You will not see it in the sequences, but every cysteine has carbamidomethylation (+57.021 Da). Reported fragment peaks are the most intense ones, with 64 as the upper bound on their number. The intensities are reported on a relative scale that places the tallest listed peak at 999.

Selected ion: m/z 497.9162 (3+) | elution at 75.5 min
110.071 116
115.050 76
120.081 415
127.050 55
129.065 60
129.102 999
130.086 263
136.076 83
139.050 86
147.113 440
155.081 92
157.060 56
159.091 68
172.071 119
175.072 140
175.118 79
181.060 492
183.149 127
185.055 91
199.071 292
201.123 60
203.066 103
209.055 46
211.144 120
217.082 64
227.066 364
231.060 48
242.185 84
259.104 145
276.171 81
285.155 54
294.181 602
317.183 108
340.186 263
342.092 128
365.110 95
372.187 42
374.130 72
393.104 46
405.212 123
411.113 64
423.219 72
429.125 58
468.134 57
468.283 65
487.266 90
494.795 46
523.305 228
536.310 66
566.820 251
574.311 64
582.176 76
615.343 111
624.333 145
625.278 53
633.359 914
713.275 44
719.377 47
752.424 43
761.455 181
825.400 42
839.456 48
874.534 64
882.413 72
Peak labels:
ion	m/z
F immonium	120.081
y1-H2O	129.102
y1-NH3	130.086
y1	147.113
int. GN	172.071
int. DS-CO	175.072
int. PL-CO	183.149
int. DS-H2O	185.055
int. DS	203.066
int. PL	211.144
a2	217.082
b2-H2O	227.066
int. DD	231.060
int. LK	242.185
int. SGN	259.104
y2-H2O	276.171
int. GNL	285.155
y2	294.181
y5 2+	317.183
int. PLE	340.186
b3-H2O	342.092
int. SGNL	372.187
int. DSGN	374.130
y3-H2O	405.212
y3	423.219
b4-H2O	429.125
int. KPLE	468.283
y8 2+	494.795
y9 2+	523.305
y4	536.310
y10 2+	566.820
y5-H2O	615.343
y11 2+	624.333
y5	633.359
b7-H2O	713.275
y6	761.455
y7	874.534
Plausible peptides:
#1 EDDSGNLKPLEFK - 0.99
Modified residues: none; Theoretical neutral mass: 1490.7253 Da; Share of listed intensity explained: 75%; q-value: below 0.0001; Organism: Mus musculus

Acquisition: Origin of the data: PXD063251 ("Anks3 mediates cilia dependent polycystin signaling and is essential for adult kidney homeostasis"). Source organism: Mus musculus. Proteins were digested with trypsin. The measurements were made on Q Exactive Plus.